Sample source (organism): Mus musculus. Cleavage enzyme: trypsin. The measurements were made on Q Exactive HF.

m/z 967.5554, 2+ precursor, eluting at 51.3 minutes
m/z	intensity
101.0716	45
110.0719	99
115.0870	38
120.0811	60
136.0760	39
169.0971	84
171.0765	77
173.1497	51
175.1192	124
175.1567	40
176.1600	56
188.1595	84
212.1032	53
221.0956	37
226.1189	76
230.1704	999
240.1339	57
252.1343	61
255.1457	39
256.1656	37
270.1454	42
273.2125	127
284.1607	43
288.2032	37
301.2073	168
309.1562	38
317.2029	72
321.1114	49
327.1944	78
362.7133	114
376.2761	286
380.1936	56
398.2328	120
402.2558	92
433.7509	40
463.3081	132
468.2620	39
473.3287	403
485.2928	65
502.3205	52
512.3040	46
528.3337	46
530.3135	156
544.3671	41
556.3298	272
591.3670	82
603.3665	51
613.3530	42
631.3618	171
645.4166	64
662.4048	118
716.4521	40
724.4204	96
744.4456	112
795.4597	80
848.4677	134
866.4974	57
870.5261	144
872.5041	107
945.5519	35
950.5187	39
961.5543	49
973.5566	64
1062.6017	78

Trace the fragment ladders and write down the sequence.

For the precursor at m/z 967.5554 in charge state 2+, the neutral mass is 1933.096 Da.

y ladder from the C-terminus, baseline water + proton = 19.018:
y1 376.2761: +357.2583 = K(+229.16)
y2 463.3081: +87.0320 = S
y3 591.3670: +128.0589 = Q
y4 662.4048: +71.0378 = A
y 848.4677: +186.0629 = tentatively W, or A + D, or E + G, order unknown
y 961.5543: +113.0866 = L/I
y 1062.6017: +101.0474 = T
How far from the last y ion to MH+? 871.50 = a gap that this step does not resolve

Starting from a proton (1.007), the b series reads from the N-terminus:
b1 301.2073: +300.2000 = A with the terminal +229.16
b2 402.2558: +101.0485 = T
b3 530.3135: +128.0577 = Q
b4 631.3618: +101.0483 = T
b5 744.4456: +113.0838 = L/I
b6 872.5041: +128.0585 = Q
b7 973.5566: +101.0525 = T

So far the sequence reads [TMT6plex]-ATQTLQTL<gap 186.0629>AQSK[TMT6plex], with masses in place of the unread parts. L stands for leucine or isoleucine, which have the same mass.

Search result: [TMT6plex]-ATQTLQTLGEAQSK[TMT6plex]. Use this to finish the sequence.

186.0629 = GE (calculated 186.064)
Calculated mass 1933.089 Da; observed 1933.096 Da.

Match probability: 99%
Peak annotations: 376.28 = y1 | 463.31 = y2 | 591.37 = y3 | 662.40 = y4 | 848.47 = y6 | 961.55 = y7 | 1062.60 = y8 | 301.21 = b1 | 402.26 = b2 | 530.31 = b3 | 631.36 = b4 | 744.45 = b5 | 872.50 = b6 | 973.56 = b7 | 512.30 = b3-H2O | 613.35 = b4-H2O | 273.21 = a1 | 502.32 = a3 | 603.37 = a4 | 716.45 = a5 | 945.55 = a7 | 101.07 = Q immonium | 230.17 = whole tag